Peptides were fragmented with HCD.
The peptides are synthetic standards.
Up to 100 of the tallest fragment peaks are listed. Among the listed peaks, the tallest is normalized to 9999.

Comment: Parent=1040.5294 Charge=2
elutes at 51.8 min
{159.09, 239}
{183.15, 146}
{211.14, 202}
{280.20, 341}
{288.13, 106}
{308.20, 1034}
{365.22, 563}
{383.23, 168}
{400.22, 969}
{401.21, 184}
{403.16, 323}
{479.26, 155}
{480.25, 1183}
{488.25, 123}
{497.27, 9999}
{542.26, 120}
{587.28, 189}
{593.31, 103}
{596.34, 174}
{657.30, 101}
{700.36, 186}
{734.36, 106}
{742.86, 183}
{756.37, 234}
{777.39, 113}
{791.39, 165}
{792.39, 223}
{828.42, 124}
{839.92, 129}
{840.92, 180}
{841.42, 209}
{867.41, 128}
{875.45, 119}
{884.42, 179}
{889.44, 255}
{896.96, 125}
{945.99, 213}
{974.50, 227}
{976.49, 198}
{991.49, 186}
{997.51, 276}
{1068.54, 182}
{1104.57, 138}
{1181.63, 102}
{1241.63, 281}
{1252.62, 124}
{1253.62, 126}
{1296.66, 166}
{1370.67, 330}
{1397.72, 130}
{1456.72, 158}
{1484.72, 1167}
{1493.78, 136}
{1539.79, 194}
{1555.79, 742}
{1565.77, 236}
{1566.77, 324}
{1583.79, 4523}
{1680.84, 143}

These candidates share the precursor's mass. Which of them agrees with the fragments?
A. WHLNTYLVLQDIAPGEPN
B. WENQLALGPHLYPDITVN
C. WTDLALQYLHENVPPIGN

Candidate C. Series b and y, matched ions: 1 for A, 1 for B and 25 for C.

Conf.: confident
Fragment assignments:
y5: 497.27
b13: 1583.79
y5-NH3: 480.25
b12: 1484.72
internal-PPI: 308.20
y4: 400.22
a13: 1555.79
internal-PPIG: 365.22
b11: 1370.67
b13-NH3: 1566.77
b3: 403.16
b10: 1241.63
b15^2: 889.44
imm. W: 159.09
b13-H2O: 1565.77
b17^2: 974.50
b13^2: 792.39
b16^2: 945.99
b14^2 13C: 841.42
internal-PI: 211.14
y9: 976.49
b5: 587.28
b6: 700.36
b8: 991.49
b12^2: 742.86
b14^2: 840.92
y6: 596.34
a12: 1456.72
internal-PI-CO: 183.15
b14: 1680.84
b9: 1104.57
y13: 1493.78
y11 13C: 1253.62
y16^2: 896.96
y11: 1252.62
b7: 828.42
b2: 288.13
b12-NH3^2: 734.36